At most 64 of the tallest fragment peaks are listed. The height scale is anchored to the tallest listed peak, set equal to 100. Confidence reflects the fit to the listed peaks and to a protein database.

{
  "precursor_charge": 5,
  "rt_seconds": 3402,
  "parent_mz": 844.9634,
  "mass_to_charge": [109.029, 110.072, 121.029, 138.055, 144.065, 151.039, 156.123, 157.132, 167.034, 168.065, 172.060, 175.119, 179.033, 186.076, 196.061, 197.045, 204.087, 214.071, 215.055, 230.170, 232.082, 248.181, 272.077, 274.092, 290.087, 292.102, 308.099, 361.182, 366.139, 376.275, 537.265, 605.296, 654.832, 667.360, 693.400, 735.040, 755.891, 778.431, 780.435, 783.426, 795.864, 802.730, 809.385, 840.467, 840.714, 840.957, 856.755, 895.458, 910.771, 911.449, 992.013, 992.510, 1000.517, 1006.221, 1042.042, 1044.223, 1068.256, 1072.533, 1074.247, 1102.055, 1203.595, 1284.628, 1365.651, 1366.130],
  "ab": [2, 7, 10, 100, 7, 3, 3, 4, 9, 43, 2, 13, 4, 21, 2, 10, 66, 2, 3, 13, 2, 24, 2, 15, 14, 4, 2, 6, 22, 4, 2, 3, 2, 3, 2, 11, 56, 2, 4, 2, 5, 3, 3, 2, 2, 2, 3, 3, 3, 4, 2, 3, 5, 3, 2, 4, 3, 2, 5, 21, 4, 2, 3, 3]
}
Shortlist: {"(tmt)-HTEQAEFHVSDN(HexNAc4Hex5NeuAc1NeuGc1)K(tmt)": 0.90}
Explained intensity: 63%
Cleavages seen: 4 of 12
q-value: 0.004
Precursor neutral mass: 4219.781 Da
Identified fragments: 110.072: immonium H, 138.055: HexNAc fragment oxonium, 144.065: HexNAc fragment oxonium, 168.065: HexNAc-2H2O oxonium, 186.076: HexNAc-H2O oxonium, 204.087: HexNAc oxonium, 230.170: tag ion, 274.092: NeuAc-H2O oxonium, 290.087: NeuGc-H2O oxonium, 292.102: NeuAc oxonium, 308.099: NeuGc oxonium, 366.139: HexHexNAc oxonium, 376.275: y1+, 605.296: b8++, 654.832: b9++, 735.040: Y1+++, 802.730: Y2+++, 856.755: Y3+++, 910.771: Y4+++, 1000.517: Y0++, 1072.533: b7+, 1102.055: Y1++, 1203.595: Y2++, 1284.628: Y3++, 1365.651: Y4++

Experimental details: The sample was taken from Bos taurus. Experimental condition: material: serum. Cleaved with trypsin. Measured on Q Exactive.